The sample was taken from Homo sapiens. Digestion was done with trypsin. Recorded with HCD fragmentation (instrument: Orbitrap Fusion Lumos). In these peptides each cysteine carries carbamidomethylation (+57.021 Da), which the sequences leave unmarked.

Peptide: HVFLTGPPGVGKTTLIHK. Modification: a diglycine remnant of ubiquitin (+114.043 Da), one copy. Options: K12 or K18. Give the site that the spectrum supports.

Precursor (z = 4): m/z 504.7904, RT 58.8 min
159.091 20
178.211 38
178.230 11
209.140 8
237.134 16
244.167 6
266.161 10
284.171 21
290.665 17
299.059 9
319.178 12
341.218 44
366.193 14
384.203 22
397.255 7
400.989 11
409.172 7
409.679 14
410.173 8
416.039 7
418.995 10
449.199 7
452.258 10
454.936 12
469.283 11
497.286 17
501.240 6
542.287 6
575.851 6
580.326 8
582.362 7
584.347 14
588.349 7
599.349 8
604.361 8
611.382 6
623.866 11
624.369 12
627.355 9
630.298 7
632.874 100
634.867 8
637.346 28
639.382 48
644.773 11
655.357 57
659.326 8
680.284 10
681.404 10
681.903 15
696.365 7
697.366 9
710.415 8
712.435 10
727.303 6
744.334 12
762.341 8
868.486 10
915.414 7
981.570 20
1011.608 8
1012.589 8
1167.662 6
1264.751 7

The modification is on K12: HVFLTGPPGVGK[GG]TTLIHK. K12, not K18, is consistent with y2 at 284.171, y3 at 397.255 and y6 at 712.435.

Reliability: 99%
Annotated peaks: y11²⁺ = 632.874 | b6 = 655.357 | b6-H2O = 637.346 | b3 = 384.203 | y2 = 284.171 | b4 = 497.286 | b5-H2O²⁺ = 290.665 | b2 = 237.134 | y12²⁺ M+1 = 681.903 | b3-H2O = 366.193 | y10²⁺ = 584.347 | y11-H2O²⁺ M+1 = 624.369 | b6-H2O²⁺ = 319.178 | y11-H2O²⁺ = 623.866 | y7-NH3²⁺ = 469.283 | y2-H2O = 266.161 | y12²⁺ = 681.404 | y6 = 712.435 | a2 = 209.140 | y8 = 1011.608 | b5-H2O = 580.326 | y3 = 397.255 | y11 = 1264.751 | y5 = 611.382